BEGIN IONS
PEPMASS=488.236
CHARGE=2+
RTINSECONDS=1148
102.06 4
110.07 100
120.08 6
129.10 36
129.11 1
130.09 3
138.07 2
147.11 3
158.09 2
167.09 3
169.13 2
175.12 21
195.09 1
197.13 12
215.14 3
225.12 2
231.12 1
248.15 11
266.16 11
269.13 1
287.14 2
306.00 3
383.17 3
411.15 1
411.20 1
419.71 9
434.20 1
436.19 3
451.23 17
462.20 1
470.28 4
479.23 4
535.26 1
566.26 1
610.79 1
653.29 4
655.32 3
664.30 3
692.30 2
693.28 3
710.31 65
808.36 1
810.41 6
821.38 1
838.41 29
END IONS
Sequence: HKGSDFER (99%)
Modified residues: none; Matched intensity: 74%; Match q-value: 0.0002; Protein match: Electron transfer flavoprotein-ubiquinone oxidoreductase, mitochondrial (ETFDH, Q16134); Protein positions: 488-495; Protein's organism: Homo sapiens
Fragment annotation: 102.06 (immonium E), 110.07 (immonium H), 120.08 (immonium F), 129.11 (immonium R), 158.09 (y1-NH3), 175.12 (y1), 248.15 (b2-H2O), 266.16 (b2), 287.14 (y2-NH3), 419.71 (y7 2+), 434.20 (y3-NH3), 451.23 (y3), 479.23 (precursor-H2O 2+), 566.26 (y4), 653.29 (y5), 692.30 (y6-H2O), 693.28 (y6-NH3), 710.31 (y6), 821.38 (y7-NH3), 838.41 (y7)

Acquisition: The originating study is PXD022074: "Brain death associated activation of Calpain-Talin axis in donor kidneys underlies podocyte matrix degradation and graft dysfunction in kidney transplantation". Taxon: Homo sapiens. Recorded for this sample: run type: fraction series; material: kidney cortex biopsy, pooled; fraction: gel slice 11. Proteolytic enzyme: trypsin. MS used: Q Exactive HF.